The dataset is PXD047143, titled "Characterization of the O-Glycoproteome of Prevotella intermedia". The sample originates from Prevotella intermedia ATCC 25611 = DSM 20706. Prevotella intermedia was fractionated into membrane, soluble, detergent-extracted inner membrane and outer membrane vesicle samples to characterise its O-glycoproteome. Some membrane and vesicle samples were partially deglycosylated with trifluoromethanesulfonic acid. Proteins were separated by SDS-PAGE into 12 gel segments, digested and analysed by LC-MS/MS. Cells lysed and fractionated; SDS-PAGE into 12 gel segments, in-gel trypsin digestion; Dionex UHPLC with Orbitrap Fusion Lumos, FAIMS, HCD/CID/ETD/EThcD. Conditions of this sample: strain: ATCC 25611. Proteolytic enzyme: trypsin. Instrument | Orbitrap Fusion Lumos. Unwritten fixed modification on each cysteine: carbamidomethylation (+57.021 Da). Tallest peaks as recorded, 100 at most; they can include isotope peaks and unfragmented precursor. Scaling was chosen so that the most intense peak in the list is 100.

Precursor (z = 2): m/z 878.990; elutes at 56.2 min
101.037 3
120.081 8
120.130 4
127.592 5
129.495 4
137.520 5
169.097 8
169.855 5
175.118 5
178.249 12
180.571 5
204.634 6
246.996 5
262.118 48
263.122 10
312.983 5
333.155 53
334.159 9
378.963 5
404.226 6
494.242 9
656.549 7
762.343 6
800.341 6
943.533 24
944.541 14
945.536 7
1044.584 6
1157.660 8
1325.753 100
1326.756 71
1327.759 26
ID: FNAVPALTPALTWISR
Posterior probability: 0.45
Also possible: FNAVPAITPALTWISR, probability 0.45
The I/L forms fit the peaks equally well.
Measured neutral mass: 1755.965 Da
Ions assigned, assuming the first:
ion	m/z
immonium F	120.081
internal PA	169.097
y(1)	175.118
b(2)	262.118
b(2) M+1	263.122
b(3)	333.155
b(3) M+1	334.159
y(8)	943.533
y(8) M+1	944.541
y(8) M+2	945.536
y(9)	1044.584
y(10)	1157.660
y(12)	1325.753
y(12) M+1	1326.756
y(12) M+2	1327.759